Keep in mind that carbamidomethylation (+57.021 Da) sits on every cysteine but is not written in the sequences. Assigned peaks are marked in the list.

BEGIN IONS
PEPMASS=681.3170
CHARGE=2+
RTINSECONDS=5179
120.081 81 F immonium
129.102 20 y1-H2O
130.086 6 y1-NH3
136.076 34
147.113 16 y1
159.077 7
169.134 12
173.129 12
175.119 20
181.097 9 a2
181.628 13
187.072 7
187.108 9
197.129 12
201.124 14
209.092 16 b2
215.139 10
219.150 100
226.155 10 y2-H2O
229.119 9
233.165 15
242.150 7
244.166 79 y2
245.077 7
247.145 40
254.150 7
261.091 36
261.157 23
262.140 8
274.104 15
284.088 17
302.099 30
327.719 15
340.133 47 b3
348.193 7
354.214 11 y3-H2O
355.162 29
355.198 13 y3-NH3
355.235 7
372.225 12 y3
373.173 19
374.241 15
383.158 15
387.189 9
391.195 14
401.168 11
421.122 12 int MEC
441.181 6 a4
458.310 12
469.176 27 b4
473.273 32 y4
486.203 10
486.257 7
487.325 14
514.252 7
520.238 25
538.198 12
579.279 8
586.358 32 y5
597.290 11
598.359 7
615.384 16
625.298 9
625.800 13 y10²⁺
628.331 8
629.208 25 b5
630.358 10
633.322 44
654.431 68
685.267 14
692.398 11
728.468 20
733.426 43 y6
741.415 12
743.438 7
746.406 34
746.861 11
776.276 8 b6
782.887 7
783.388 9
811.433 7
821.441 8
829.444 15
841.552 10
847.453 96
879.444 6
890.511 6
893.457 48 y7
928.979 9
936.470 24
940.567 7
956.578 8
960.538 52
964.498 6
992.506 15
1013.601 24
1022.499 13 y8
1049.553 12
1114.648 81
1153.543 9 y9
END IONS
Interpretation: [Gln->pyro-Glu]-QPMECFLTQPK - 99%
Modifications: cyclisation to pyroglutamate on the N-terminus; Formula: C60H92N14O18S2; Calculated monoisotopic mass: 1360.6155 Da; Error: +2.9 ppm; Bonds covered: 10 of 10; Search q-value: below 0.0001; Measured neutral mass: 1360.619 Da; Stretches of unproven order: none
Likely interfering peptide: FVTGDIIQIINK (2+, m/z 680.90): 247.145: b2; 261.157: y2; 348.193: b3; 374.241: y3; 487.325: y4; 520.238: b5; 615.384: y5; 633.322: b6; 728.468: y6; 746.406: b7; 841.552: y7; 956.578: y8; 1013.601: y9; 1114.648: y10

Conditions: Species of origin: Cricetulus griseus. Conditions of this sample: strain: CHO-K1GS (non-antibody producing); material: cell pellet; medium: CD FortiCHO with 4 mM L-glutamine; treatment: cycloheximide before harvest; dose: 100 µg/ml for 5 min; time: 96 h (exponential phase). For digestion, trypsin was used. Instrument = Orbitrap Eclipse; fragmentation = HCD.